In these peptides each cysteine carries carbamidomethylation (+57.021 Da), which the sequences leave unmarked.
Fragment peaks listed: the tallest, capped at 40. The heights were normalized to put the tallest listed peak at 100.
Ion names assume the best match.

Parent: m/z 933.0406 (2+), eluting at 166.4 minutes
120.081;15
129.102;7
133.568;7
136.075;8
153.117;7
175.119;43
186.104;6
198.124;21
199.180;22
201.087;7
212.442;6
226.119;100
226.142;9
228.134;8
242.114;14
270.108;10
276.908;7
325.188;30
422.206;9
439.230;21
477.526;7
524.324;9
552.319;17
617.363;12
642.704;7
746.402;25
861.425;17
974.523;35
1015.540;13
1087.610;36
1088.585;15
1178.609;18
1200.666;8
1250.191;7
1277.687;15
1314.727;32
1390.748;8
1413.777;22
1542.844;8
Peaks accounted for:
175.12,y1
199.18,a2
325.19,int. PQV
439.23,int. PQVN
617.36,y5
746.40,y6
861.43,y7
974.52,y8
1087.61,y9
1200.67,y10
1314.73,y11
1413.78,y12
Top candidate: LIPQVNLLLDETLIDR (prob. 99%)
Mods: none
Calculated monoisotopic mass: 1864.0670 Da
Precursor mass error: -0.2 ppm
Bond coverage: 9 of 15
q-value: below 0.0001
Order not shown by the fragments: L1-Q4, T12-D15

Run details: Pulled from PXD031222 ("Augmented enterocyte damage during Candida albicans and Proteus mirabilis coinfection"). Species in the dataset: Candida albicans and Proteus mirabilis HI4320. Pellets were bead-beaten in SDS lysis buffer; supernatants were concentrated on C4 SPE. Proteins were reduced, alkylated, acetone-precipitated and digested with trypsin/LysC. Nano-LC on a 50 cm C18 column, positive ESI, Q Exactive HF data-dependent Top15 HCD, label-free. Conditions of this sample: strain: HI4320; medium: KBM cell culture medium; treatment: none (unconditioned medium); time: 5 h. The peptides come from proteins digested with trypsin. Source instrument: Q Exactive HF.